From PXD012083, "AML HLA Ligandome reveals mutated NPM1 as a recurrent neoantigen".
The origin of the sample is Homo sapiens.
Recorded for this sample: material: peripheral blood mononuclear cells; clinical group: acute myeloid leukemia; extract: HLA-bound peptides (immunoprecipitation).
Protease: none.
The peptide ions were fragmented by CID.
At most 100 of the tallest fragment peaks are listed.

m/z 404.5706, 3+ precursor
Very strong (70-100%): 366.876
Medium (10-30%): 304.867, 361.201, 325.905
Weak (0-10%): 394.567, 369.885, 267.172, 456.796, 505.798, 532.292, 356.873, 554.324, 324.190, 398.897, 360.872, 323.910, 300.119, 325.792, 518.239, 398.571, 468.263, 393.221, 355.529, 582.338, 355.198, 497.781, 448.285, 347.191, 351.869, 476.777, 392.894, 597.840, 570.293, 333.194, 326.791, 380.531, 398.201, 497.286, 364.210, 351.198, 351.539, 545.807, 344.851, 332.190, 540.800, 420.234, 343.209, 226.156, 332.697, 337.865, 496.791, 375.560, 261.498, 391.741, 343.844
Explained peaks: [(300.119, "b3"), (304.867, "y7+++"), (343.209, "y8+++"), (375.560, "y9+++"), (398.571, "p-H2O+++"), (398.897, "p-NH3+++"), (420.234, "b7++"), (448.285, "y7-NH3++"), (456.796, "y7++"), (468.263, "b8-NH3++"), (476.777, "b8++"), (505.798, "y8-NH3++"), (532.292, "b9-NH3++"), (540.800, "b9++"), (554.324, "y9-NH3++")]
Assignment: SPDRARRLQL
Conf.: 90%
Chemical formula: C50H90N20O15 | Monoisotopic mass: 1210.6895 Da | Precursor mass error: +0.4 ppm | Share of listed intensity explained: 24% | Protein: Ensconsin (MAP7, Q14244)